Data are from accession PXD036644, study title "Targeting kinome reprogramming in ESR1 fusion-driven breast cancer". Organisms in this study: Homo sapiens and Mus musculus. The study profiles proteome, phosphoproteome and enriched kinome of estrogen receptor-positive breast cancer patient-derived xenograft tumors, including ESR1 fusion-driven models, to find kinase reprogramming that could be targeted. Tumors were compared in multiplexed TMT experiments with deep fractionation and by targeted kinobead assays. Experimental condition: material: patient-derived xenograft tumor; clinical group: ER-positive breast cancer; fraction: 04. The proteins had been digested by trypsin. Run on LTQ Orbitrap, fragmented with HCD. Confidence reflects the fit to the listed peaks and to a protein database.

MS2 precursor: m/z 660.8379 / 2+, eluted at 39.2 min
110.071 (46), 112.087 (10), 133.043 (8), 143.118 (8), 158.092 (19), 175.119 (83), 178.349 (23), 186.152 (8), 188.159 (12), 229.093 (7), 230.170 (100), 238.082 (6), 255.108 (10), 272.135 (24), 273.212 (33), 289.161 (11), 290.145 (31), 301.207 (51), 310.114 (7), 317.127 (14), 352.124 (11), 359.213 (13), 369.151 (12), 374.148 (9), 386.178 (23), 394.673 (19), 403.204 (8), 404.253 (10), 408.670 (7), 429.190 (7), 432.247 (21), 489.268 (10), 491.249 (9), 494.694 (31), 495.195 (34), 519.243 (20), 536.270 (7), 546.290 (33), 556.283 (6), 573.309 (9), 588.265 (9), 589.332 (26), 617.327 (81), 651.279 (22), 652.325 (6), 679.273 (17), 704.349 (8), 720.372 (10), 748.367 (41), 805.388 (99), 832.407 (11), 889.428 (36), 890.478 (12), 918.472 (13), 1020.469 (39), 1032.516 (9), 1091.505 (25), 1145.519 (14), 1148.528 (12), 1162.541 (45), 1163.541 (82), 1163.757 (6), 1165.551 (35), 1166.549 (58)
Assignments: [(175.119, "y1 +R"), (289.161, "y2 +N"), (403.204, "y3 +N"), (573.309, "y5 +GI"), (704.349, "y6 +M"), (832.407, "y8 +GA"), (889.428, "y9 +G"), (1020.469, "y10 +M"), (301.207, "b1 +[TMT6plex]-A"), (432.247, "b2 +M"), (489.268, "b3 +G"), (546.290, "b4 +G"), (617.327, "b5 +A"), (748.367, "b6 +M"), (805.388, "b7 +G"), (918.472, "b8 +I"), (1032.516, "b9 +N"), (158.092, "y1-NH3"), (272.135, "y2-NH3"), (386.178, "y3-NH3"), (556.283, "y5-NH3"), (273.212, "a1"), (404.253, "a2"), (589.332, "a5"), (720.372, "a6"), (890.478, "a8"), (652.325, "parent-NH3^2+"), (229.093, "internal NN"), (317.127, "internal MGGA"), (112.087, "Imm-R-NH3"), (230.170, "intact tag")]
Candidates, best first:
- [TMT6plex]-AMGGAMGINNR | firm, 99%
PTMs: a TMT 6/10/11-plex tag on the N-terminus
Molecular formula: C50[13C]4H94N17[15N]O16S2
Precursor error: -2.2 ppm
Share of listed intensity explained: 57%
Specificity: one end was not made by the enzyme